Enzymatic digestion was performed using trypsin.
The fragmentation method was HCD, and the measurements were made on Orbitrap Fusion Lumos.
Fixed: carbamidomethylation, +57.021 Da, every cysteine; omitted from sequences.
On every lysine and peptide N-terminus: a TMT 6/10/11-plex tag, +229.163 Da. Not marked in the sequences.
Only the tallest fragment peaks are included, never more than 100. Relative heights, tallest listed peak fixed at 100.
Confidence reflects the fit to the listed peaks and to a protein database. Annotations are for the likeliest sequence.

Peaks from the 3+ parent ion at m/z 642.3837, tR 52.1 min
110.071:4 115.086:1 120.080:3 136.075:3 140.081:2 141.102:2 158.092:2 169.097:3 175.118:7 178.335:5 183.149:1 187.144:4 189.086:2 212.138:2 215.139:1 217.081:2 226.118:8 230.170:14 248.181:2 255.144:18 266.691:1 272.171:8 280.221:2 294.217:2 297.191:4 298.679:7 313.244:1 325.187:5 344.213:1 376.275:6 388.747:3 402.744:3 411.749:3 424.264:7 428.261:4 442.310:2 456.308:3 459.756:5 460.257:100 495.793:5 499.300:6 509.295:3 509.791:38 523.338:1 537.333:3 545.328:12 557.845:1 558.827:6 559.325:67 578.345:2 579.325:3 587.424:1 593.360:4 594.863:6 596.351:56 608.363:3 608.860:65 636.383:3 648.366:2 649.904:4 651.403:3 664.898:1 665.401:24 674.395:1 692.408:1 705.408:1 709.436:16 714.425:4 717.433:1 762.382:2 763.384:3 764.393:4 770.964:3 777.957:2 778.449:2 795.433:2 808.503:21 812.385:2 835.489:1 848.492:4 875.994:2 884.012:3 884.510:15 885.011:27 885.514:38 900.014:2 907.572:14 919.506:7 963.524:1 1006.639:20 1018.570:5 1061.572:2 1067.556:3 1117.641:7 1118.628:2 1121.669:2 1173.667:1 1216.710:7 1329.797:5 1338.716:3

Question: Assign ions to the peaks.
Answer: 175.12 -> y1 +R, 272.17 -> y2 +P, 428.26 -> y4 +GV, 499.30 -> y5 +A, 596.35 -> y6 +P, 298.68 -> y6^2, 709.44 -> y7 +I, 808.50 -> y8 +V, 907.57 -> y9 +V, 1006.64 -> y10 +V, 1121.67 -> y11 +D, 1338.72 -> y13 +GC, 587.42 -> b1 +K, 294.22 -> b1^2, 402.74 -> b3^2 +GC, 919.51 -> b4 +D, 460.26 -> b4^2, 1018.57 -> b5 +V, 509.79 -> b5^2, 1117.64 -> b6 +V, 559.33 -> b6^2, 1216.71 -> b7 +V, 608.86 -> b7^2, 1329.80 -> b8 +I, 665.40 -> b8^2, 777.96 -> b11^2 +PAG, 158.09 -> y1-NH3, 255.14 -> y2-NH3, 579.33 -> y6-NH3, 692.41 -> y7-NH3, 705.41 -> b9-NH3^2, 636.38 -> parent-H2O^3, 141.10 -> int(PA-CO), 169.10 -> int(PA), 226.12 -> int(PAG), 325.19 -> int(PAGV), 230.17 -> cleaved tag

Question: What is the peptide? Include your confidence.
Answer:
  KGCDVVVIPAGVPR (secure, 99%)

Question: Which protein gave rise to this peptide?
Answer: Malate dehydrogenase, mitochondrial (MDH2, P40926), residues 91 to 104.

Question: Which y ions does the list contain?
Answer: y1, y2, y4, y5, y6, y7, y8, y9, y10, y11 and y13.

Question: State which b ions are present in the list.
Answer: b1, b3, b4, b5, b6, b7, b8 and b11.

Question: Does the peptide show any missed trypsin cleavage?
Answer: 1 (after K1).